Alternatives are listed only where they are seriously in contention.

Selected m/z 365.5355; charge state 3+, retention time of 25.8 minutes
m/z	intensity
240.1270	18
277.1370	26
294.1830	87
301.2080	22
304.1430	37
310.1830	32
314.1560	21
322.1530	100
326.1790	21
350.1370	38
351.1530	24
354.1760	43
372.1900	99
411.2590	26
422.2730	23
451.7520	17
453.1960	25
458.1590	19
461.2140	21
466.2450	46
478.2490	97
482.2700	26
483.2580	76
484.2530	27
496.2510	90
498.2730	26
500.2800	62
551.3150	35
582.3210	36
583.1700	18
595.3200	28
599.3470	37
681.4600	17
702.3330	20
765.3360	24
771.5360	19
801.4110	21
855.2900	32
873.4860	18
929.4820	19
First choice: no peptide assigned

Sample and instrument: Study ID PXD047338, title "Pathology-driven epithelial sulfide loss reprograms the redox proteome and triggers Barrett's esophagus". The sample derives from Homo sapiens. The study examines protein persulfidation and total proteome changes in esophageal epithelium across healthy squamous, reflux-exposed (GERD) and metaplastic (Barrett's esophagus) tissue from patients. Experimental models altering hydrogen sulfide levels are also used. Experimental condition: material: esophageal biopsy. Peptides were produced with trypsin as the protease. Tandem mass spectra were obtained on timsTOF Pro 2.